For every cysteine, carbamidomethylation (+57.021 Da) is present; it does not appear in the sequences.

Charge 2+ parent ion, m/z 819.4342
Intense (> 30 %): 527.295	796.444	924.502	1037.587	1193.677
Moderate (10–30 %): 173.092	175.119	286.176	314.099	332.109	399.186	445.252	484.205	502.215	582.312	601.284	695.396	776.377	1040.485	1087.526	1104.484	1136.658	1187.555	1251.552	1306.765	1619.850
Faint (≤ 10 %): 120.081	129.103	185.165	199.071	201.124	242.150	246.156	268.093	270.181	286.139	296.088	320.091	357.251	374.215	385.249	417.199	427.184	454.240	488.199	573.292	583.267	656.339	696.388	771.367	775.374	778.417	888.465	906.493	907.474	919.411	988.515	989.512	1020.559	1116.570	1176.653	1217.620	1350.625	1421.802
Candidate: ESDIGVLQTLHAQAR [0.99]
Calculated monoisotopic mass: 1636.8533 Da
Bond coverage: 12 of 14
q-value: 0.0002
Organism: Streptomyces rimosus
Peak annotations: 175.119 = y1, 199.071 = b2-H2O, 242.150 = int. LQ, 246.156 = y2, 270.181 = int. IGV, 286.139 = int. DIG, 314.099 = b3-H2O, 332.109 = b3, 374.215 = y3, 427.184 = b4-H2O, 445.252 = y4, 454.240 = y8-NH3^2, 484.205 = b5-H2O, 502.215 = b5, 573.292 = a6, 582.312 = y5, 583.267 = b6-H2O, 601.284 = b6, 695.396 = y6, 796.444 = y7, 906.493 = y8-H2O, 907.474 = y8-NH3, 924.502 = y8, 1020.559 = y9-NH3, 1037.587 = y9, 1136.658 = y10, 1176.653 = y11-NH3, 1193.677 = y11, 1306.765 = y12

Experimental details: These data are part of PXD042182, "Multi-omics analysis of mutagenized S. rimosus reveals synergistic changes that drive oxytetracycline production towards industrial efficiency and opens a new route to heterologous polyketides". The material is from Streptomyces rimosus subsp. rimosus. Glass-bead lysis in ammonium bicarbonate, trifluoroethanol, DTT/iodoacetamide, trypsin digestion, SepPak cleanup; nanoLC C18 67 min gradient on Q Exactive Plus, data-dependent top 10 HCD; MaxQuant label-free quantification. Conditions of this sample: material: cells. Peptides were generated by digestion with trypsin. Processing: isotope clusters collapsed and converted to charge 1; other peaks left as measured.